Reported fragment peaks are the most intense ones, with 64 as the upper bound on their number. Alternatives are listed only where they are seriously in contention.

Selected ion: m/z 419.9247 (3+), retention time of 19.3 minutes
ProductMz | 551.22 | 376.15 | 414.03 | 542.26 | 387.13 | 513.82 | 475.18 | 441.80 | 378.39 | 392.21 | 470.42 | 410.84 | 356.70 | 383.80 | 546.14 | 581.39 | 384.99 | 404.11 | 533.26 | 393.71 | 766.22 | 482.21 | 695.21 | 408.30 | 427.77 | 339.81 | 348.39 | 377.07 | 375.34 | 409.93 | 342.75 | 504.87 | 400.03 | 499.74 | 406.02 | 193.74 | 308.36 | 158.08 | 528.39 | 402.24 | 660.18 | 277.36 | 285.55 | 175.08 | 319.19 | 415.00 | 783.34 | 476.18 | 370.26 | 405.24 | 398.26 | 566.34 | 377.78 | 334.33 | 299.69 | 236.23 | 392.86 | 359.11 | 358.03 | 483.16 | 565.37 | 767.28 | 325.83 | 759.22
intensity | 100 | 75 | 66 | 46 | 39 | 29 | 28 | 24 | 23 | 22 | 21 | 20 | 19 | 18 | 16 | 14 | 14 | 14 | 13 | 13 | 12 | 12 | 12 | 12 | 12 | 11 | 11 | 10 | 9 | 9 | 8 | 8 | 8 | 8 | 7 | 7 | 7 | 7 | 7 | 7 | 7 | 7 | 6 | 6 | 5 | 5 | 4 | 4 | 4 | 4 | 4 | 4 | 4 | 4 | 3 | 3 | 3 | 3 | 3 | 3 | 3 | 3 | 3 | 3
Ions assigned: 175.08: y1 +R | 319.19: y3 +SG | 376.15: y4 +G | 475.18: y5 +V | 546.14: y6 +A | 660.18: y7 +N | 759.22: y8 +V | 356.70: b4++ | 783.34: b5 +A | 392.21: b5++ | 441.80: b6++ +V | 470.42: b7++ +G | 513.82: b8++ +S | 542.26: b9++ +G | 158.08: y1-NH3 | 359.11: y4-NH3 | 482.21: b2-NH3 | 581.39: b3-NH3 | 504.87: b8-H2O++ | 533.26: b9-H2O++ | 414.03: parent-H2O+++ | 377.07: y4 isotope | 476.18: y5 isotope | 483.16: b2-NH3 isotope
Top hit: [TMT6plex]-RLVNAVGSGR
Confidence: 99%
Modified residues: a TMT 6/10/11-plex tag on the N-terminus | Molecular formula: C50[13C]4H97N18[15N]O15 | Precursor error: +0.5 ppm | Explained intensity: 50% | Backbone bonds with an ion: 8 of 9 | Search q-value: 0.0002 | Source protein: Secretogranin-2 (Scg2, Q03517) | Protein positions: 318-327 | Organism: Mus musculus | Measured neutral mass: 1256.752 Da

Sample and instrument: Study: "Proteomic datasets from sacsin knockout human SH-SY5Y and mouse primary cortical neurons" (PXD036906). Organism of origin: Mus musculus. Cleavage enzyme: trypsin. Precursors were fragmented using CID. Fragments were measured at unit resolution, so match them within 0.5 m/z.